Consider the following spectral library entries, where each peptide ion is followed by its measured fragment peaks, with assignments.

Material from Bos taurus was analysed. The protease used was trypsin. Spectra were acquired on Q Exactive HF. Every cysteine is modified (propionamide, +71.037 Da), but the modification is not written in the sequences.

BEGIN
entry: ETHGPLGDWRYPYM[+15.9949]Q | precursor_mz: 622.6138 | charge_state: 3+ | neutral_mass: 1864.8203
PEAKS
(129.102 209)
(130.050 536) [y1-NH3]
(136.076 236) [imm. Y]
(147.076 596) [y1]
(147.112 116)
(159.092 88) [imm. W]
(185.056 83)
(195.087 94) [internal HG]
(214.119 184)
(230.113 104) [y2-CH4SO]
(259.074 89)
(294.112 270) [y2]
(297.156 355)
(315.165 318)
(324.130 95)
(350.145 230) [b3-H2O]
(364.150 69)
(368.156 179) [b3]
(382.245 78)
(402.271 97)
(407.167 158) [b4-H2O]
(408.161 78) [internal PYM[+15.9949]]
(410.238 102)
(425.176 142) [b4]
(438.206 98)
(489.727 75)
(498.235 105)
(524.583 71)
(566.269 167) [b10-H2O++]
(573.268 68)
(575.272 179) [b10++]
(577.274 81)
(606.238 84)
(617.300 71) [b6-H2O]
(646.292 89)
(647.800 217) [b11-H2O++]
(656.806 387) [b11++]
(671.817 89)
(672.328 150)
(696.324 79) [b12-H2O++]
(704.375 68)
(705.333 177) [b12++]
(717.841 69)
(719.317 152)
(738.368 70)
(745.332 82)
(752.331 161)
(763.857 119)
(766.360 87)
(772.863 150)
(777.860 187) [b13-H2O++]
(786.865 381) [b13++]
(789.353 139) [b8-H2O]
(800.430 76)
(807.362 203) [b8]
(818.442 999)
(819.435 74)
(828.383 73)
(837.391 92)
(860.389 68) [b14++]
(913.401 68)
(968.446 77)
(1148.552 82)
(1205.573 71)
END
Confidence: 0.99

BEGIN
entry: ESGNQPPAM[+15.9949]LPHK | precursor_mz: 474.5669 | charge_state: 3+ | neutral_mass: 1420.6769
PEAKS
(101.071 84) [imm. Q]
(102.055 94) [a1]
(126.055 135)
(127.050 148)
(129.102 96) [y1-H2O]
(130.086 75) [y1-NH3]
(147.113 193) [y1]
(169.097 47) [internal PA]
(171.076 182)
(172.071 280) [internal GN]
(181.060 155)
(181.098 76)
(199.071 214) [b2-H2O]
(208.108 56)
(209.092 82)
(210.088 90)
(212.976 87)
(217.082 55) [b2]
(226.081 131)
(235.119 122) [internal PH]
(243.109 47) [internal NQ]
(283.103 229)
(284.172 86) [y2]
(300.131 43) [internal GNQ]
(325.114 258)
(342.141 89)
(352.124 124)
(363.216 60) [y3-H2O]
(364.215 61)
(366.697 70)
(370.135 330) [b4-H2O]
(371.855 90)
(373.220 91) [y7-CH4SO++]
(380.695 47)
(381.224 327) [y3]
(387.165 114) [internal SGNQ]
(389.700 66)
(391.189 50)
(396.215 96)
(405.221 483) [y7++]
(412.743 44)
(421.748 280) [y8-CH4SO++]
(444.741 250)
(453.747 999) [y8++]
(464.140 50)
(477.263 69)
(481.166 144)
(494.307 99) [y4]
(498.194 210) [b5-H2O]
(508.772 64)
(509.266 141) [y9-NH3++]
(516.203 66) [b5]
(526.270 55) [internal PPAM[+15.9949]L]
(533.198 49)
(557.277 51)
(641.342 105) [y5]
(663.326 53) [internal PAM[+15.9949]LPH]
(712.383 137) [y6]
(745.435 169) [y7-CH4SO]
(760.382 78)
(791.418 56)
(809.433 509) [y7]
(842.483 57) [y8-CH4SO]
(906.488 137) [y8]
END
Confidence: 0.99

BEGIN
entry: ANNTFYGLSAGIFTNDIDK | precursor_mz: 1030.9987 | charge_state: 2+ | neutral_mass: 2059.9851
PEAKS
(147.113 112) [y1]
(150.071 68)
(186.088 218) [b2]
(198.088 83) [internal NT-H2O]
(216.098 130) [internal NT]
(226.118 66)
(229.093 100) [internal NN]
(249.124 75) [internal TF]
(262.140 181) [y2]
(300.130 134) [b3]
(303.552 67)
(312.130 93) [internal NNT-H2O]
(330.139 74) [internal NNT]
(345.154 108) [internal NTF-H2O]
(356.152 99)
(363.165 66) [internal NTF]
(366.141 139)
(375.225 110) [y3]
(383.166 292) [b4-H2O]
(384.155 91) [b4-NH3]
(401.180 279) [b4]
(401.230 63)
(478.190 101) [internal FTND]
(485.214 85)
(486.199 123)
(490.249 180) [y4]
(503.226 89)
(513.210 119)
(520.247 70) [a5]
(530.236 262) [b5-H2O]
(548.247 86) [b5]
(591.280 74)
(604.295 233) [y5]
(649.276 74)
(650.268 70)
(666.288 98)
(676.267 96)
(677.258 149)
(688.326 91) [y6-NH3]
(694.289 118) [b6-NH3]
(705.341 366) [y6]
(706.326 85)
(751.305 69) [b7-NH3]
(774.092 65)
(836.383 86)
(846.363 67)
(850.940 65)
(852.409 610) [y7]
(864.387 160) [b8-NH3]
(965.506 104) [y8]
(966.458 196)
(1022.000 74) [precursor-H2O++]
(1022.508 711) [y9]
(1093.547 423) [y10]
(1180.582 952) [y11]
(1293.661 266) [y12]
(1350.690 999) [y13]
(1367.629 74)
(1495.719 75) [y14-H2O]
(1496.695 107)
(1513.748 804) [y14]
(1660.809 241) [y15]
(1761.835 63)
(1762.811 69)
END
Confidence: 0.99

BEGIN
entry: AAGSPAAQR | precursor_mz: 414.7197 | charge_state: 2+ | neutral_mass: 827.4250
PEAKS
(60.045 40) [imm. S]
(60.056 52)
(60.254 36)
(70.066 294) [imm. P]
(72.081 117)
(74.060 83)
(84.045 74) [imm. Q-NH3]
(84.081 268)
(86.097 160)
(88.040 37)
(101.071 51) [imm. Q]
(102.055 65)
(110.071 189)
(112.087 71) [imm. R-NH3]
(115.078 63)
(115.087 656) [a2]
(117.066 66) [internal GS-CO]
(129.066 38) [internal AG]
(129.102 374)
(130.086 73)
(136.076 42)
(143.082 719) [b2]
(145.061 140) [internal GS]
(147.113 134)
(155.081 51)
(167.081 46) [internal SP-H2O]
(169.098 45) [internal PA]
(175.119 169) [y1]
(185.092 131) [internal SP]
(186.124 112)
(198.088 47) [internal AGS-H2O]
(199.072 43)
(200.103 247) [b3]
(204.134 122)
(212.958 75)
(212.982 56)
(216.098 50) [internal AGS]
(240.135 48) [internal PAA]
(242.112 178) [internal GSP]
(244.165 190)
(259.141 85) [a4]
(269.127 157) [b4-H2O]
(271.656 708) [y5++]
(286.149 48) [y2-NH3]
(287.134 185) [b4]
(297.158 38)
(303.176 48) [y2]
(306.166 183) [y6-H2O++]
(315.171 48) [y6++]
(334.677 122) [y7-H2O++]
(356.834 40)
(370.195 45) [y8-H2O++]
(374.209 59) [y3]
(384.193 74) [b5]
(387.203 44)
(405.716 72) [precursor-H2O++]
(445.249 135) [y4]
(542.304 999) [y5]
(591.258 38)
(629.338 50) [y6]
(668.342 39) [y7-H2O]
(686.355 370) [y7]
(757.392 39) [y8]
(816.509 37)
END
Confidence: 0.99

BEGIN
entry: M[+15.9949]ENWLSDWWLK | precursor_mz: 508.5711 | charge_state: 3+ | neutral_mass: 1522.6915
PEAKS
(120.081 639)
(128.898 140)
(129.103 337) [y1-H2O]
(130.066 440)
(130.086 338) [y1-NH3]
(147.113 402) [y1]
(159.092 765) [imm. W]
(175.119 156)
(198.128 426)
(202.125 113)
(212.959 488)
(212.984 254)
(259.074 175) [b2-H2O]
(260.197 264) [y2]
(277.086 489) [b2]
(282.182 210)
(306.950 134)
(331.654 225)
(373.168 178) [internal WW]
(389.146 460) [internal SDW]
(391.128 455) [b3]
(446.277 340) [y3]
(448.145 178)
(499.322 151)
(549.216 235) [a4]
(575.229 186) [internal SDWW]
(577.208 466) [b4]
(632.356 269) [y4]
(747.380 146) [y5]
(834.417 999) [y6]
(947.542 141)
END
Confidence: 0.99

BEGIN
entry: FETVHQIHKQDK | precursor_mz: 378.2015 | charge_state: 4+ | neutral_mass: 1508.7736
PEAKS
(110.072 196) [imm. H]
(120.081 999) [imm. F]
(129.102 299) [y1-H2O]
(130.086 87) [y1-NH3]
(131.081 20)
(136.076 52)
(140.071 33)
(147.113 102) [y1]
(155.093 30)
(157.097 20)
(173.128 120) [internal TV-CO]
(175.120 61)
(185.092 39)
(185.165 40)
(186.091 24)
(201.123 23) [internal TV]
(203.102 23)
(212.974 56)
(213.087 23)
(237.134 38) [internal VH]
(240.133 20)
(249.123 102) [a2]
(262.140 27) [y2]
(266.124 36) [internal HQ]
(266.155 20)
(277.119 43) [b2]
(328.180 25) [y5++]
(329.134 43)
(338.183 35) [internal TVH]
(345.190 36) [y8+++]
(372.188 49) [y3-H2O]
(373.170 39) [y3-NH3]
(373.696 22) [precursor-H2O++++]
(390.196 27) [y3]
(405.890 21)
(411.896 36) [y10+++]
(431.231 27)
(439.744 26) [y7-H2O++]
(440.237 31) [y7-NH3++]
(442.902 60)
(443.236 64)
(444.226 44)
(448.749 23) [y7++]
(448.905 164)
(453.237 20)
(453.734 23)
(502.213 20)
(508.270 35) [y8-H2O++]
(509.256 26)
(516.273 25)
(517.280 145) [y8++]
(518.292 70) [y4]
(542.283 20)
(543.288 26)
(566.817 26) [y9++]
(567.314 27) [y9++ iso1]
(577.276 27)
(599.803 42)
(608.806 35)
(617.342 24) [y10++]
(640.308 32)
(655.352 27) [y5]
(657.324 24)
(768.440 25) [y6]
END
Confidence: 0.99